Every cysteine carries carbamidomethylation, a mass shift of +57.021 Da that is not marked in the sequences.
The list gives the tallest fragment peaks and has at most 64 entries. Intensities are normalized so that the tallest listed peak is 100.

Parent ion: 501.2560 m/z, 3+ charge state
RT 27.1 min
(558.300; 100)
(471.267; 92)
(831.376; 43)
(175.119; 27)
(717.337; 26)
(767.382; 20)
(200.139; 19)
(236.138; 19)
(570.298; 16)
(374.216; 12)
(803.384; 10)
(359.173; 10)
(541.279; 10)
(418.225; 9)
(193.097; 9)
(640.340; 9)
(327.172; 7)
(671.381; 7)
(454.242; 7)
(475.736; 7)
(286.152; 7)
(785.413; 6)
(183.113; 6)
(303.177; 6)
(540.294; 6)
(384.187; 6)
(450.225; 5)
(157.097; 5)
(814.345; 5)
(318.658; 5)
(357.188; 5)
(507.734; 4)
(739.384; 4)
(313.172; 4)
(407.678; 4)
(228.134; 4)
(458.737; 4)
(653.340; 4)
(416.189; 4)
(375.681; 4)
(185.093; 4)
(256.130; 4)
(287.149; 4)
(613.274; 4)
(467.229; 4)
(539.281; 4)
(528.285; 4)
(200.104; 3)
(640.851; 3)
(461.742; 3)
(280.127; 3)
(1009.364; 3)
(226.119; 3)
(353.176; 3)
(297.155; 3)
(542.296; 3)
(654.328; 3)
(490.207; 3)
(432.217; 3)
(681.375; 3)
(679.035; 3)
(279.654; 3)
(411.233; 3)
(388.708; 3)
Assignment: NLRGEM[+15.9949]NISPAQR - 0.99
Elemental formula: C60H104N22O21S; Error: -0.4 ppm; Protein match: Valine--tRNA ligase (valS, Q1LK19); Residues: 816-828; Organism: Cupriavidus metallidurans; Order not shown by the fragments: N1-L2, R3-E5
Assignments:
(558.300; 100) y5
(471.267; 92) y4
(831.376; 43) b7
(175.119; 27) y1
(717.337; 26) b6
(767.382; 20) b7-64
(200.139; 19) a2
(236.138; 19) y4(2+)
(570.298; 16) b5
(374.216; 12) y3
(803.384; 10) a7
(359.173; 10) b6(2+)
(541.279; 10) y5-17
(418.225; 9) ?
(193.097; 9) ?
(640.340; 9) ?
(327.172; 7) ?
(671.381; 7) y6
(454.242; 7) y4-17
(475.736; 7) ?
(286.152; 7) y2-17
(785.413; 6) ?
(183.113; 6) ?
(303.177; 6) y2
(540.294; 6) y5-18
(384.187; 6) internal-SPAQ
(450.225; 5) ?
(157.097; 5) internal-SP-28
(814.345; 5) b7-17
(318.658; 5) ?
(357.188; 5) y3-17
(507.734; 4) b9-17(2+)
(739.384; 4) ?
(313.172; 4) ?
(407.678; 4) b7-17(2+)
(228.134; 4) b2
(458.737; 4) ?
(653.340; 4) b6-64
(416.189; 4) b7(2+)
(375.681; 4) ?
(185.093; 4) internal-SP
(256.130; 4) internal-SPA
(287.149; 4) ?
(613.274; 4) ?
(467.229; 4) ?
(539.281; 4) ?
(528.285; 4) ?
(200.104; 3) internal-AQ
(640.851; 3) ?
(461.742; 3) ?
(280.127; 3) ?
(1009.364; 3) ?
(226.119; 3) ?
(353.176; 3) ?
(297.155; 3) internal-PAQ
(542.296; 3) ?
(654.328; 3) ?
(490.207; 3) internal-RGEM[+15.9949]
(432.217; 3) ?
(681.375; 3) ?
(679.035; 3) ?
(279.654; 3) y5(2+)
(411.233; 3) ?
(388.708; 3) ?

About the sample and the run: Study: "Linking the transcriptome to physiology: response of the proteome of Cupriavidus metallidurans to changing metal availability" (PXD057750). The biological material was derived from Cupriavidus metallidurans CH34. Recorded for this sample: medium: Tris-buffered mineral salt medium with sodium gluconate. The protease used was trypsin. How were the spectra acquired? On Orbitrap Exploris 480, using HCD.